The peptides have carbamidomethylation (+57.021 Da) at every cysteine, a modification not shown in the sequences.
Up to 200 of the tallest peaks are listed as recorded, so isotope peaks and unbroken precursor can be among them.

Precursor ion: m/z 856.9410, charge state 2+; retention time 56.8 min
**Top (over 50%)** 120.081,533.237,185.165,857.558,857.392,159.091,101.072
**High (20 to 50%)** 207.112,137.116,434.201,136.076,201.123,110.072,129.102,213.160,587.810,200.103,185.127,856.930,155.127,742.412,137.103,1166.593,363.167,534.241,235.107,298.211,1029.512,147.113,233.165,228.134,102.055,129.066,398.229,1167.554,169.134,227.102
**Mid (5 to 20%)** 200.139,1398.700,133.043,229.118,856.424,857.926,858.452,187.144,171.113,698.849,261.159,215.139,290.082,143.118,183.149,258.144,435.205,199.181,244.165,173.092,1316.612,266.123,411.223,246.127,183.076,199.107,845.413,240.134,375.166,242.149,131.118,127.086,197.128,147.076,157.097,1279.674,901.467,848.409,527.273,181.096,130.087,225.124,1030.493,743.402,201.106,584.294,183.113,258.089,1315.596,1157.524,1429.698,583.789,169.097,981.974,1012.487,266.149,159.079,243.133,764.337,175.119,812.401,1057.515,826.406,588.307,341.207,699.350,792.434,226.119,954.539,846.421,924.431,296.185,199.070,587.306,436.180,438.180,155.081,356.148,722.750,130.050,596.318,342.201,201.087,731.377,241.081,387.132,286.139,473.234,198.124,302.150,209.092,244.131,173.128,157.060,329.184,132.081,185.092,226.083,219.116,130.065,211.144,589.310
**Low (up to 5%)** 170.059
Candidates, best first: {"SFQAIHQFNLEGWK[+8.0142]": "probable, 90%"}
Formula: C74[13C]6H113N19[15N]2O21 | Theoretical neutral mass: 1711.8562 Da | Mass error: +6.6 ppm | Share of listed intensity explained: 28% | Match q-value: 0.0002 | Source protein: Centromere protein P (CENPP, Q6IPU0) | Protein positions: 38-51 | Protein's organism: Homo sapiens | Stretches of unproven order: S1-F2, F8-L10
Ion assignments: 120.081: immonium F, 159.091: immonium W, 101.072: immonium Q, 207.112: a2, 137.116: y1-H2O, 434.201: b4, 110.072: immonium H, 155.127: y1, 1166.593: y9, 363.167: b3, 235.107: b2, 1029.512: y8, 102.055: immonium E, 398.229: y3, 435.205: b4 isotope, 1279.674: y10, 901.467: y7, 848.409: parent-NH3^2, 527.273: y4, 584.294: y9^2 isotope, 583.789: y9^2, 1012.487: y8-NH3, 812.401: b7, 341.207: y2, 731.377: y12-NH3^2

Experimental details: The sample is from Homo sapiens. Recorded for this sample: strain: HEK293T; material: nuclear extract pull-down; extract: mononucleosome pull-down, in-gel digest; bait: H2AK119ub1 mononucleosome and unmodified H2A mononucleosome mixed. The protein sample was treated with trypsin for digestion. Fragmentation was carried out by HCD, with Q Exactive as the instrument.